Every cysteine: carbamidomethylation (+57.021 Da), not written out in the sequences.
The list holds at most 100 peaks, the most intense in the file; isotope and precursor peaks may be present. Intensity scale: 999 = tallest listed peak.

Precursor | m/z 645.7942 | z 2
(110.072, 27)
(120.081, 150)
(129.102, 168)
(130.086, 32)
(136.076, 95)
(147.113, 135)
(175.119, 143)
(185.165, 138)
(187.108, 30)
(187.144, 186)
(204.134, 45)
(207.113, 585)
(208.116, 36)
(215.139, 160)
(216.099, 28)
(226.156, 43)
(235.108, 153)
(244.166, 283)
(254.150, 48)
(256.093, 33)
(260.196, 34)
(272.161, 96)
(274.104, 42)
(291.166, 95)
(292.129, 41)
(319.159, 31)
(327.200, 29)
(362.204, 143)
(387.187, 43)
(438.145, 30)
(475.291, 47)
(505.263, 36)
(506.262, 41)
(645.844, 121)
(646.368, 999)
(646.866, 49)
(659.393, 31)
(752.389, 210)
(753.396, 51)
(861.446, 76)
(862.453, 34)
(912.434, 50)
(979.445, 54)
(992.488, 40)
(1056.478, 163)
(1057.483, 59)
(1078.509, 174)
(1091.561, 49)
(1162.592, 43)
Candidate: SFGSCGGYIAGSK [firm, 99%]
Monoisotopic mass: 1289.5710 Da
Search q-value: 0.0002
Observed mass: 1289.574 Da
Residues the ladder does not order: S1-F2, S4-C5, G6-Y8, G11-S12
Assignments:
mz,ion
207.113,a2
752.389,y8
129.102,y1-H2O
1056.478,y11
235.108,b2
120.081,immonium F
362.204,y4
147.113,y1
136.076,immonium Y
291.166,y3
1057.483,y11 M+1
753.396,y8 M+1
475.291,y5
292.129,b3
208.116,a2 M+1
130.086,y1-NH3
438.145,internal-CGGY
216.099,internal-AGS

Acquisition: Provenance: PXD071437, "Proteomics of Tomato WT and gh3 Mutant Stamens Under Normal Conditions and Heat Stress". Sample origin: Solanum lycopersicum. Protein digestion was performed with trypsin. Instrument = Q Exactive.